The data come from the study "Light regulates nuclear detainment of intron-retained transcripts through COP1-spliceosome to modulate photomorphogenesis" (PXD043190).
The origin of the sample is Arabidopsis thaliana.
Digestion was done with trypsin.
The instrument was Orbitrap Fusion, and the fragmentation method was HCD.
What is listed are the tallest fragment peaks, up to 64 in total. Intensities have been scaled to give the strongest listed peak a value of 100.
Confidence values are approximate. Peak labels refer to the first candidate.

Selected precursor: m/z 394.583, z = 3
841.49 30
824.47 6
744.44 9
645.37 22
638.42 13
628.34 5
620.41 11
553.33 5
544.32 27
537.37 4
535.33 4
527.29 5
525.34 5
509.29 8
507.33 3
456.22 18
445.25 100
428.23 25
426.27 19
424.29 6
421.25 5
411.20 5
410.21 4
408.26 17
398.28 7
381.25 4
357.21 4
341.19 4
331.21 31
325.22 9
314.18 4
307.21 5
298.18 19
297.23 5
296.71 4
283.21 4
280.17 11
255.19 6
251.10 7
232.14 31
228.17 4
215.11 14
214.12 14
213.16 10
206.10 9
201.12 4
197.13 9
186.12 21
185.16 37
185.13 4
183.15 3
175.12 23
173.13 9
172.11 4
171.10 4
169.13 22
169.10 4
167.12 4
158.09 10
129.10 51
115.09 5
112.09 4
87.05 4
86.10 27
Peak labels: 175.12 y1, 232.14 y2, 331.21 y3, 445.25 y4, 544.32 y5, 645.37 y6, 744.44 y7, 841.49 y8, 421.25 y8^2, 213.16 b2, 537.37 b5, 638.42 b6, 426.27 b8^2, 158.09 y1-NH3, 215.11 y2-NH3, 314.18 y3-NH3, 428.23 y4-NH3, 527.29 y5-NH3, 628.34 y6-NH3, 824.47 y8-NH3, 620.41 b6-H2O, 185.16 a2, 169.13 internal PV-CO, 173.13 internal VT-CO, 186.12 internal VN-CO, 197.13 internal PV, 201.12 internal VT, 214.12 internal VN, 228.17 internal VK, 280.17 internal PVT-H2O, 298.18 internal PVT, 325.22 internal VKP, 424.29 internal VKPV, 86.10 imm(L/I), 87.05 imm(N), 112.09 imm(R-NH3)
Shortlist:
1. LVKPVTVNVGR [near certain]
Modifications: none; Molecular formula: C53H96N16O14; Calculated monoisotopic mass: 1180.7292 Da; Share of listed intensity explained: 75%; Bonds covered: 9 of 10; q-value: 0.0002; Precursor neutral mass: 1180.727 Da